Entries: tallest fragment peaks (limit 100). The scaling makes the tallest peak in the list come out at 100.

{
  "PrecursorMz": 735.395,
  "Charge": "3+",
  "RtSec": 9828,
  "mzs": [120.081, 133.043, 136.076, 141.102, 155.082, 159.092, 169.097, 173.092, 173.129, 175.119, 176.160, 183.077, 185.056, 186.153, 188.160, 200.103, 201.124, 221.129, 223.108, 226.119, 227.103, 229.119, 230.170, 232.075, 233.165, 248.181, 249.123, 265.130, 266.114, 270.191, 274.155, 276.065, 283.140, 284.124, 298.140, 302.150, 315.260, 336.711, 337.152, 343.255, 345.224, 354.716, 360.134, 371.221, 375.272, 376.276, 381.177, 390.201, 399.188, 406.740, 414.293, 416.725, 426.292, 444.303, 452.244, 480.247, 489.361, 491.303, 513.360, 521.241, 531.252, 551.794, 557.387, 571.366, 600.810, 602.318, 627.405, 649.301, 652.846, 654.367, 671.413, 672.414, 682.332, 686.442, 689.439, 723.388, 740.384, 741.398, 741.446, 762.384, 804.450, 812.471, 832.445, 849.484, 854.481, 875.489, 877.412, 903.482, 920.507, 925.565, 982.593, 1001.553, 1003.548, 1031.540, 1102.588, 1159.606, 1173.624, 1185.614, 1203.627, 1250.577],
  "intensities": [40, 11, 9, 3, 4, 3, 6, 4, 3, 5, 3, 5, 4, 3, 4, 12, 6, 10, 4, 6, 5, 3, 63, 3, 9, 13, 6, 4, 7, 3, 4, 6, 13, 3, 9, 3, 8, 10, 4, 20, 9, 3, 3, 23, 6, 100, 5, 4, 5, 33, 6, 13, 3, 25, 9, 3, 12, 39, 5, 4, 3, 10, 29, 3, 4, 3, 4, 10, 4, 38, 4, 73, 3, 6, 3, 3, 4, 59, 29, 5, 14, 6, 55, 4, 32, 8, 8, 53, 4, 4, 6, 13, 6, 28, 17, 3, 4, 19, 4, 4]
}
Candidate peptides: {"[TMT6plex]-ITLDC[Carbamidomethyl]AQATFISYDK[TMT6plex]": 0.99}
Formula: C93[13C]8H160N20[15N]2O30S; Calculated mass: 2203.1601 Da; Bond coverage: 13 of 14; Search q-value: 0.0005; From protein: Cleavage and polyadenylation specificity factor subunit 1 (CPSF1, Q10570); Species: Homo sapiens; Neutral mass: 2203.163 Da
Peak identities:
imm F	120.081
imm C(cam)	133.043
imm Y	136.076
internal AT-18	155.082
internal AT	173.092
internal IS-28	173.129
internal AQ	200.103
internal IS	201.124
internal TF-28	221.129
internal LD	229.119
tag ion	230.170
internal C[Carbamidomethyl]A	232.075
internal TF	249.123
internal DC[Carbamidomethyl]	276.065
a1	315.260
b1	343.255
internal C[Carbamidomethyl]AQ	360.134
y1	376.276
b2-18	426.292
b2	444.303
y2	491.303
b3	557.387
y3	654.367
b4	672.414
y4-18	723.388
y4	741.398
a5	804.450
b5	832.445
y5	854.481
a6	875.489
b6	903.482
y6	1001.553
a7	1003.548
b7	1031.540
p(2+)	1102.588
b9-18	1185.614
b9	1203.627

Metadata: Organism: Homo sapiens. The sample: material: lung tissue; clinical group: never-smoker lung adenocarcinoma without EGFR or ALK alteration; extract: tryptic peptides, high-pH reversed-phase fraction, global proteome; fraction: 7. Proteolytic enzyme: trypsin. Peptides were fragmented with HCD and the spectra were recorded on Q Exactive.